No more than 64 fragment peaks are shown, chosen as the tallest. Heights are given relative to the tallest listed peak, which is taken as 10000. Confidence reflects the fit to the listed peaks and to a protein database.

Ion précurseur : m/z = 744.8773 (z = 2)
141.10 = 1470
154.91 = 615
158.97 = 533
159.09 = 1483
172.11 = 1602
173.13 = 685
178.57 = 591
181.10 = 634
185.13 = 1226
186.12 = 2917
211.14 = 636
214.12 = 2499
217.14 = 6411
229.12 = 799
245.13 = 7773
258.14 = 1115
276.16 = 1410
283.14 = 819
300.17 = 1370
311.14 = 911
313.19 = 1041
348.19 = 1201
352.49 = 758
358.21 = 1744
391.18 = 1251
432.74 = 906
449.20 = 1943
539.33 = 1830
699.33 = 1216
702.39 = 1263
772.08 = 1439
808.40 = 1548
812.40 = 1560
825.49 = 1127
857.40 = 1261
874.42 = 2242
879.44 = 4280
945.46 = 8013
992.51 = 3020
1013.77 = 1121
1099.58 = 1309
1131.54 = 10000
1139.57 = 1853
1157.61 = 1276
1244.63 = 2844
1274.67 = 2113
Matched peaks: y2 +EK (276.16) | y3 +D (391.18) | y7 (874.42) | y8 +A (945.46) | y9 +W (1131.54) | y10 +I (1244.63) | b2 +ML (245.13) | b3 +I (358.21) | y2-H2O (258.14) | y7-NH3 (857.40) | a2 (217.14) | internal LD (229.12) | internal IW (300.17) | imm(W) (159.09)
ID: MLIWAQNQLDEK (99%)
Elemental formula: C66H105N17O20S
Calculated monoisotopic mass: 1487.7442 Da
Error: -2.8 ppm
Matched intensity: 51%
Bonds covered: 6 of 11
Precursor neutral mass: 1487.740 Da

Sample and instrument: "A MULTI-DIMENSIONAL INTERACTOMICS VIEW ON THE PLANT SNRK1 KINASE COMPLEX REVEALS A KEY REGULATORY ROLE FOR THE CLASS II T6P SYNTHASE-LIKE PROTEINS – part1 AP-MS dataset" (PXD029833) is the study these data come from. Species of origin: Arabidopsis thaliana. Protein digestion was performed with trypsin.